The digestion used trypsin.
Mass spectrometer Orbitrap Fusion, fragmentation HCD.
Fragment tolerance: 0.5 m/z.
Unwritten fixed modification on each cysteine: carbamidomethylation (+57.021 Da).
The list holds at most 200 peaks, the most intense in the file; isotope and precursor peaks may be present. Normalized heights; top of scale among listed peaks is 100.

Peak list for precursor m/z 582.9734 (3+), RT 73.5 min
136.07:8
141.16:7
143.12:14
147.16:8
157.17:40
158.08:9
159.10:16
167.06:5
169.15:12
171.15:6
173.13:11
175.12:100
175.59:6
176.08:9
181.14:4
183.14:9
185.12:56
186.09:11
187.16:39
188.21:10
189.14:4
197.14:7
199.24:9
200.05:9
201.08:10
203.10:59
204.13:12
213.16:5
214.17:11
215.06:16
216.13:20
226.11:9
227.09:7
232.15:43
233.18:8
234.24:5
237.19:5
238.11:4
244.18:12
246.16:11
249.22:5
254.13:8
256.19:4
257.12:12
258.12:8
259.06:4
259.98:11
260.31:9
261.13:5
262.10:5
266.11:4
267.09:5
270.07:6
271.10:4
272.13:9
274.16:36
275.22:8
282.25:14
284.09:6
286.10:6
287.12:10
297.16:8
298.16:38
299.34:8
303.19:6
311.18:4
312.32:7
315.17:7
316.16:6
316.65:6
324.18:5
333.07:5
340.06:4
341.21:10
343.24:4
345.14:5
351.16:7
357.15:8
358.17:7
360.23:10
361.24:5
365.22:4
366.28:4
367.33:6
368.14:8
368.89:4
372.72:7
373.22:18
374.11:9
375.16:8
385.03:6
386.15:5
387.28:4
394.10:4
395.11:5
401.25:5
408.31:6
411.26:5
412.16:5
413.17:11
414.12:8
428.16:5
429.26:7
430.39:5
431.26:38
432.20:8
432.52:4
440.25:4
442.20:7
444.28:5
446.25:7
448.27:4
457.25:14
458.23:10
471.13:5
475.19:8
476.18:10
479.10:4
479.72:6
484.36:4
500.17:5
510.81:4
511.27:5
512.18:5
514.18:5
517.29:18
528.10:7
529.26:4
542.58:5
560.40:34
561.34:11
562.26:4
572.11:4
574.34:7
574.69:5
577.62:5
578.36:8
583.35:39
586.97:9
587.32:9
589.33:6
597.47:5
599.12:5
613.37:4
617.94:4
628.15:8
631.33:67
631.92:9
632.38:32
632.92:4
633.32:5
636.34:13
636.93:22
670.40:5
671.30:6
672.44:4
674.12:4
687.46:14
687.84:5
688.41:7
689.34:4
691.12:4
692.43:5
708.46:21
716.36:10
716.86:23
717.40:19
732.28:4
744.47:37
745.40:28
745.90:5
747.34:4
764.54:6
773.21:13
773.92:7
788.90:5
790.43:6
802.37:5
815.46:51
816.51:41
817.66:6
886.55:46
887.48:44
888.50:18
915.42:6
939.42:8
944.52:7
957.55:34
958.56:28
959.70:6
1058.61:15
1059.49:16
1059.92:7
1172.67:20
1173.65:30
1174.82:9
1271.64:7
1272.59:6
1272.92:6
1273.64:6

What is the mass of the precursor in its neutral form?
1745.898 Da, the result of (m/z minus 1.00728) times 3.

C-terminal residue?
Arginine, written R.

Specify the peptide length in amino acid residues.
It contains 17 residues.

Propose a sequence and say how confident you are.
  TTLCVNTAAALAEAGKR (99%)

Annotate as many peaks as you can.
175.12 y1, 303.19 y2, 360.23 y3, 431.26 y4, 216.13 y4^2, 560.40 y5, 631.33 y6, 744.47 y7, 815.46 y8, 886.55 y9, 957.55 y10, 1058.61 y11, 1172.67 y12, 586.97 y12^2, 1271.64 y13, 636.34 y13^2, 716.86 y14^2, 203.10 b2, 476.18 b4, 790.43 b7, 157.17 y1-H2O, 613.37 y6-H2O, 185.12 b2-H2O, 298.16 b3-H2O, 432.20 y4 M+1, 561.34 y5 M+1, 1272.59 y13 M+1

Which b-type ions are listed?
b2, b4 and b7.

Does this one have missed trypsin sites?
1, C-terminal to K16.

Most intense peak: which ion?
What appears at m/z 175.12 is y1, namely the last residue (R), charge 1+.

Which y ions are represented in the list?
y1, y2, y3, y4, y5, y6, y7, y8, y9, y10, y11, y12, y13 and y14.